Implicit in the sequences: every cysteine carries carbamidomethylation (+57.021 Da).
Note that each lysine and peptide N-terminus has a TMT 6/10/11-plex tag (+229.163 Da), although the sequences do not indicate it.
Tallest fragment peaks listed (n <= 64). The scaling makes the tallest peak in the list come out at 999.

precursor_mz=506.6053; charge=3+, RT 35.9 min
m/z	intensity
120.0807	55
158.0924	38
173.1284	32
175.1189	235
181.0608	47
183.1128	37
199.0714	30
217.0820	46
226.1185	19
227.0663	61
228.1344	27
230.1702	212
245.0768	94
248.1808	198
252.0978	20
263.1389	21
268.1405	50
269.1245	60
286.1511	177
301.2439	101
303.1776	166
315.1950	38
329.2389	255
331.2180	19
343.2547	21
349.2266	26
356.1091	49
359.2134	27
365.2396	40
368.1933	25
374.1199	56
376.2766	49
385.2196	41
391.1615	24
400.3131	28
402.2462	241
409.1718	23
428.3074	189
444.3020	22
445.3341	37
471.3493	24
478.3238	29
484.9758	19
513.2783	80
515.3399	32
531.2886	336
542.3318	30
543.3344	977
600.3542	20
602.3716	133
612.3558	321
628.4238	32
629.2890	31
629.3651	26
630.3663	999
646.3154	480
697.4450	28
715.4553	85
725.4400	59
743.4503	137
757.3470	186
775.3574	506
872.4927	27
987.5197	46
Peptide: VVDSIEDEVQR
Confidence: confident, 99%
Lower-ranked matches: none found
Mass error: +0.3 ppm | Cleavages seen: 10 of 10 | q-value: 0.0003 | Order not shown by the fragments: none
Fragment annotation: b4 (630.3663) | b3 (543.3344) | y6 (775.3574) | y5 (646.3154) | y4 (531.2886) | b4-H2O (612.3558) | b1 (329.2389) | y3 (402.2462) | y1 (175.1189) | intact tag (230.1702) | b2 (428.3074) | y6-H2O (757.3470) | y2-NH3 (286.1511) | y2 (303.1776) | b5 (743.4503) | a4 (602.3716) | a1 (301.2439) | int(ED) (245.0768) | a5 (715.4553) | y4-H2O (513.2783) | int(ED-H2O) (227.0663) | b5-H2O (725.4400) | int(EDE) (374.1199) | int(EDE-H2O) (356.1091) | int(ED-CO) (217.0820) | b7 (987.5197) | y3-NH3 (385.2196) | y1-NH3 (158.0924) | a3 (515.3399) | y5-NH3 (629.2890) | a2 (400.3131) | int(VQ) (228.1344) | b6 (872.4927)

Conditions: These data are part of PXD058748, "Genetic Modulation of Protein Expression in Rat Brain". This sample is of Rattus norvegicus origin. Sample details: material: whole brain. The digesting enzyme was trypsin. MS2 spectra: HCD, acquired on Orbitrap Fusion.